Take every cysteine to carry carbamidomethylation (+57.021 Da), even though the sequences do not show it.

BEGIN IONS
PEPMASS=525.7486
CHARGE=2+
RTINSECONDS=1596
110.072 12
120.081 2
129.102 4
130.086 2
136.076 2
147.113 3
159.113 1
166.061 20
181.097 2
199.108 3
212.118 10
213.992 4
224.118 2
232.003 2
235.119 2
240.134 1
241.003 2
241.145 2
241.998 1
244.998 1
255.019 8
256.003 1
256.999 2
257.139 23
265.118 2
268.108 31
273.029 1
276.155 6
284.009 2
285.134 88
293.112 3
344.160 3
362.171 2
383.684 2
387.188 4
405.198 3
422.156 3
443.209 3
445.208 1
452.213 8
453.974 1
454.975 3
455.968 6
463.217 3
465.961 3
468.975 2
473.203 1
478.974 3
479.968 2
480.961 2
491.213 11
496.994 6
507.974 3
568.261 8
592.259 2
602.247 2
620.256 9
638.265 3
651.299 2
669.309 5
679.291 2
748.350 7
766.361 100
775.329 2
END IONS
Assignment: FHPTYEEK
Match confidence: 0.99
Elemental formula: C49H67N11O15
Mass error: +0.8 ppm
Matched intensity: 70%
Cleavages seen: 7 of 7
Protein: Golgi resident protein GCP60 (ACBD3, Q9H3P7)
Residues: 102-109
Organism: Homo sapiens
Observed mass: 1049.483 Da
Residues whose order the peaks leave open: none
Peaks accounted for:
  147.113 y1
  276.155 y2
  405.198 y3
  568.261 y4
  669.309 y5
  766.361 y6
  383.684 y6²⁺
  452.213 y7²⁺
  285.134 b2
  129.102 y1-H2O
  130.086 y1-NH3
  387.188 y3-H2O
  651.299 y5-H2O
  748.350 y6-H2O
  443.209 y7-H2O²⁺
  257.139 a2
  181.097 internal PT-H2O
  199.108 internal PT
  235.119 internal HP
  265.118 internal TY
  293.112 internal YE
  344.160 internal PTY-H2O
  362.171 internal PTY
  422.156 internal YEE
  491.213 internal PTYE
  620.256 internal PTYEE
  110.072 H immonium
  120.081 F immonium
  136.076 Y immonium

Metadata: This one is from Homo sapiens. Fragmentation used: HCD.